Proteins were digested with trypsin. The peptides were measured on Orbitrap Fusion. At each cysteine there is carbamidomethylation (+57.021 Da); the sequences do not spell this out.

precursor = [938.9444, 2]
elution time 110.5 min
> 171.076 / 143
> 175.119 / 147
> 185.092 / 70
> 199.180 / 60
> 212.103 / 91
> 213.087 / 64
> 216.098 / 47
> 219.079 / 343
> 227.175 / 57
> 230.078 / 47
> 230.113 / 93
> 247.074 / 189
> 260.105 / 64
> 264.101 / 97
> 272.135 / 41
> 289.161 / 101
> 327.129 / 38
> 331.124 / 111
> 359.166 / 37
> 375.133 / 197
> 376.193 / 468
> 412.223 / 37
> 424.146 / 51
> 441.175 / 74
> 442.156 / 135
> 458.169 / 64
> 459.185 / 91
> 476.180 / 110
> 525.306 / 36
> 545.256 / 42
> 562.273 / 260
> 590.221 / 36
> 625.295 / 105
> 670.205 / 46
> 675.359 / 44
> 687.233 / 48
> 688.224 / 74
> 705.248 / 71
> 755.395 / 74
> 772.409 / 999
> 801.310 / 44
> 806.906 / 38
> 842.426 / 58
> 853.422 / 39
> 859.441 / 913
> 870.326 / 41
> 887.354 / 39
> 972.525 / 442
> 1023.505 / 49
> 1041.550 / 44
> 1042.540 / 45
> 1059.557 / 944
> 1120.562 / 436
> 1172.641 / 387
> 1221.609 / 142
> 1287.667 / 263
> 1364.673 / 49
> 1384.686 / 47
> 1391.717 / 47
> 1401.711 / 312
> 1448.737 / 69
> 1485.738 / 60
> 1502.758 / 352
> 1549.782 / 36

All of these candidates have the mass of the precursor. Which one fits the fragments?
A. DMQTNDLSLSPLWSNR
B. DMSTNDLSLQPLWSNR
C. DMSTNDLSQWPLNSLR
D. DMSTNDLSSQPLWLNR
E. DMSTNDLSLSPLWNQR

A = DMQTNDLSLSPLWSNR. Per candidate, the matched b and y ions number 18 for A, 7 for B, 3 for C, 4 for D and 3 for E.

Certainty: 0.99
Annotation:
y1: 175.119
y2: 289.161
y3: 376.193
y4: 562.273
y5: 675.359
y6: 772.409
y7: 859.441
y8: 972.525
y9: 1059.557
y10: 1172.641
y11: 1287.667
y12: 1401.711
y13: 1502.758
b2: 247.074
b3: 375.133
b4: 476.180
b5: 590.221
b6: 705.248
y2-17: 272.135
y3-17: 359.166
y9-18: 1041.550
y12-17: 1384.686
y13-17: 1485.738
y14-18(2+): 806.906
b4-18: 458.169
b6-18: 687.233
b6-17: 688.224
b7-17: 801.310
b8-18: 887.354
a2: 219.079
int(SP): 185.092
int(QT-18): 212.103
int(TN): 216.098
int(ND): 230.078
int(QT): 230.113
int(MQ): 260.105
int(TND): 331.124
int(QTND): 459.185